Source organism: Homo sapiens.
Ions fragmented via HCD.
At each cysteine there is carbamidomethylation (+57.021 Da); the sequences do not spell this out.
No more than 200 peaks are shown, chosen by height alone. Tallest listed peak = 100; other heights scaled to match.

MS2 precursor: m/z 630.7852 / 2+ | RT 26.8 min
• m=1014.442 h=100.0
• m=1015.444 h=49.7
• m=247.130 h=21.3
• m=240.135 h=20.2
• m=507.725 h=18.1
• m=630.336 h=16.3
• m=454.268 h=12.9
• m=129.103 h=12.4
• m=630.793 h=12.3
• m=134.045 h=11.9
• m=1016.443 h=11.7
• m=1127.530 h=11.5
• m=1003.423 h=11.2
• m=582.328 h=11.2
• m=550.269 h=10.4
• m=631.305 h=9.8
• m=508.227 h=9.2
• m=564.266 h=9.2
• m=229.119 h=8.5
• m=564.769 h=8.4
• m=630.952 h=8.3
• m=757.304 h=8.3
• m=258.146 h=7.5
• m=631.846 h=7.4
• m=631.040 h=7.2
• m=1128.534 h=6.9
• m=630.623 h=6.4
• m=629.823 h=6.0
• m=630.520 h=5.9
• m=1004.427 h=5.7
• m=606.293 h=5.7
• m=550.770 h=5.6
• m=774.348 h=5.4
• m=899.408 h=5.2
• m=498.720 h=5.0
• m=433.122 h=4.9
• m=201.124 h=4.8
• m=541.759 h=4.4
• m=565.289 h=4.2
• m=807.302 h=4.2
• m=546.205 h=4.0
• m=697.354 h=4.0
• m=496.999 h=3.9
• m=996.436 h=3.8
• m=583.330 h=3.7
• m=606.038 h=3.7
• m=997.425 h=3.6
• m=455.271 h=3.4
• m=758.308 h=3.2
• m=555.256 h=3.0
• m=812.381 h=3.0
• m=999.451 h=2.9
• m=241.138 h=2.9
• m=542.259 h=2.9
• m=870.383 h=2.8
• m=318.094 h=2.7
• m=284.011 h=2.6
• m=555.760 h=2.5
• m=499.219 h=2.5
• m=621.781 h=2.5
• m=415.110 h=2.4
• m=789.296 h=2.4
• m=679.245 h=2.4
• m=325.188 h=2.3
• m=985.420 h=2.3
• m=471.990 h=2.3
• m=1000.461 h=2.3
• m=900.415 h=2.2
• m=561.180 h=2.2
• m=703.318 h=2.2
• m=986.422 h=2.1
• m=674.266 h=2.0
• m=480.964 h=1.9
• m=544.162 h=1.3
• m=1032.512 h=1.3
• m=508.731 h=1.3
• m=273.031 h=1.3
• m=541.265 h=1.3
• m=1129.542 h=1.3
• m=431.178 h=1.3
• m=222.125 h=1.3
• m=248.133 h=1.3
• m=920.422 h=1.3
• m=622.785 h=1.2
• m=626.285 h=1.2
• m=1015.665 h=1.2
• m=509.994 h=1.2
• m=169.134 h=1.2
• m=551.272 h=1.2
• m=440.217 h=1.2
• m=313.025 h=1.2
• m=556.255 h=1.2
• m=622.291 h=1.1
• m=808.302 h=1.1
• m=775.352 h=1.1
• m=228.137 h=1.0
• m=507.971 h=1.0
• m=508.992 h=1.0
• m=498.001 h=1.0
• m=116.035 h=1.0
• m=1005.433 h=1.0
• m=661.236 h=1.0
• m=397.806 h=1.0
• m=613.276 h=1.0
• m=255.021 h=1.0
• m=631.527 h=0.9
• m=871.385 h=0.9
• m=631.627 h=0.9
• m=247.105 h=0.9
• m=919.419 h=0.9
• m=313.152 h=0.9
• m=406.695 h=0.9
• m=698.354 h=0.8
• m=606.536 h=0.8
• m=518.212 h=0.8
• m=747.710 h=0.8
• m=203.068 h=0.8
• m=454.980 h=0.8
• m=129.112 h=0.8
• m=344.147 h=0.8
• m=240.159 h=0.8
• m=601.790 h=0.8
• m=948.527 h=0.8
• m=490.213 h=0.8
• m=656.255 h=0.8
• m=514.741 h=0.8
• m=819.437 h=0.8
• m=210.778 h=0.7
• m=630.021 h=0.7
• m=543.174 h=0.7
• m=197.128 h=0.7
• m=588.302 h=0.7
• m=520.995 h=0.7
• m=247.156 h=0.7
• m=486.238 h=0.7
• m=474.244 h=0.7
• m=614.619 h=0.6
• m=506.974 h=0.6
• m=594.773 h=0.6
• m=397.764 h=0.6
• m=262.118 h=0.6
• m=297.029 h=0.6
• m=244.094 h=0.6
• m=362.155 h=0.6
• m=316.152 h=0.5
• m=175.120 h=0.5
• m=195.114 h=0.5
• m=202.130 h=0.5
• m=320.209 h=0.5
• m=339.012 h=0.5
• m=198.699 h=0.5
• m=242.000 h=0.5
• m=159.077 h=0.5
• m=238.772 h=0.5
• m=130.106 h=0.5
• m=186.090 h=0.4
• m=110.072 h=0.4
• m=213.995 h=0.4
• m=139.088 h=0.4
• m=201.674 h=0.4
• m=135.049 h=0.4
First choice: KEPVQDDSDLD (confidence 0.99)
PTMs: none | Explained intensity: 64% | Protein: Cytoplasmic dynein 1 intermediate chain 1 (DYNC1I1, O14576) | Residues: 43-53 | Observed mass: 1259.556 Da
Matched peaks: 1014.44 b9+, 1015.44 b9+ iso1, 247.13 y2+, 240.14 b2-H2O+, 507.73 b9++, 454.27 b4+, 134.05 y1+, 1016.44 b9+ iso2, 1127.53 b10+, 1003.42 y9+, 582.33 b5+, 508.23 b9++ iso1, 564.27 b10++, 229.12 y2-H2O+, 564.77 b10++ iso1, 258.15 b2+, 1128.53 b10+ iso1, 1004.43 y9+ iso1, 899.41 b8+, 498.72 b9-H2O++, 433.12 DDSD internal, 807.30 y7+, 546.21 y5-H2O+, 697.35 b6+, 996.44 b9-H2O+, 583.33 b5+ iso1, 455.27 b4+ iso1, 555.26 b10-H2O++, 812.38 b7+, 241.14 b2-H2O+ iso1, 318.09 DDS internal, 555.76 b10-H2O++ iso1, 499.22 b9-H2O++ iso1, 621.78 prec-H2O++, 789.30 y7-H2O+, 679.25 y6+, 325.19 PVQ internal, 985.42 y9-H2O+, 900.42 b8+ iso1, 986.42 y9-H2O+ iso1, 508.73 b9++ iso2, 1129.54 b10+ iso2, 431.18 y4-H2O+, 248.13 y2+ iso1, 169.13 PV-CO internal, 440.22 PVQD internal, 808.30 y7+ iso1, 228.14 VQ internal, 116.04 y1-H2O+, 1005.43 y9+ iso2, 661.24 y6-H2O+, 406.70 b7++, 698.35 b6+ iso1, 203.07 DS internal, 344.15 y3-H2O+, 197.13 PV internal, 244.09 QD internal, 362.16 y3+, 316.15 SDL internal, 135.05 y1+ iso1